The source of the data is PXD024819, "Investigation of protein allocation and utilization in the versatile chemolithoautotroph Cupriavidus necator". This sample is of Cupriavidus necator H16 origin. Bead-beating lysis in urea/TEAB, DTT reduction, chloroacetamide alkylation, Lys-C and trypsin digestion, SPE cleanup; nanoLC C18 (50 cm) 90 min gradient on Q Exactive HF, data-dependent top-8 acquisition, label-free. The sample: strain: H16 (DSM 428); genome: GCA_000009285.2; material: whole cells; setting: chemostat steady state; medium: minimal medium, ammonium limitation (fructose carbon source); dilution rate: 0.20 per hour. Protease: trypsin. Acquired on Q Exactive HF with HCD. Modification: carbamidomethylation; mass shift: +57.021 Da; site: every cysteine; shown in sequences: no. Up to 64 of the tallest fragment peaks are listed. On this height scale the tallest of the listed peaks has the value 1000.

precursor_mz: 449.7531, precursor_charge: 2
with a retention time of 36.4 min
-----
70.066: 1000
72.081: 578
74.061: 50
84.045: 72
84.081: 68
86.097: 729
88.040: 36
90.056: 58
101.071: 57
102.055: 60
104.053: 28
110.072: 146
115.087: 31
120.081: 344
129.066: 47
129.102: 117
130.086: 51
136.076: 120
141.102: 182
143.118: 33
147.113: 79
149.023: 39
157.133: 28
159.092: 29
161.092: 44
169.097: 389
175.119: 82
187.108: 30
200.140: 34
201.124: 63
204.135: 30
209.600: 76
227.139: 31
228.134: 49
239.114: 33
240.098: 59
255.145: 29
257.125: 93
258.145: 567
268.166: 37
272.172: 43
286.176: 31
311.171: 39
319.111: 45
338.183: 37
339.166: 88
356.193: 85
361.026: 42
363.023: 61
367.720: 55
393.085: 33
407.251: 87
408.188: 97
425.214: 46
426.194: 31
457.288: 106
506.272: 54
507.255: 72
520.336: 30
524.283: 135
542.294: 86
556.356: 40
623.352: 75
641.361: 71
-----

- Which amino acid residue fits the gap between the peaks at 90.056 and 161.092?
  Gap: 71.036 | Match: alanine (A) | Residue mass: 71.037

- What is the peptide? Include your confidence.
  - QQVSVVPAA [0.99]

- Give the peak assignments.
  70.07 is immonium P, 72.08 is immonium V, 84.05 is immonium Q-NH3, 90.06 is y1, 101.07 is a1, 141.10 is int. PA-CO, 161.09 is y2, 169.10 is int. PA, 187.11 is int. VS, 200.14 is int. QV-CO, 228.13 is int. QV, 239.11 is b2-H2O, 240.10 is b2-NH3, 257.13 is b2, 258.15 is y3, 268.17 is int. VPA, 286.18 is int. VSV, 338.18 is b3-H2O, 339.17 is b3-NH3, 356.19 is b3, 425.21 is b4-H2O, 426.19 is b4-NH3, 524.28 is b5-H2O, 542.29 is b5, 623.35 is b6-H2O, 641.36 is b6

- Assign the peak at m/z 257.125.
  m/z 257.125 is identified as b2, representing the first 2 residues (QQ), charge 1+.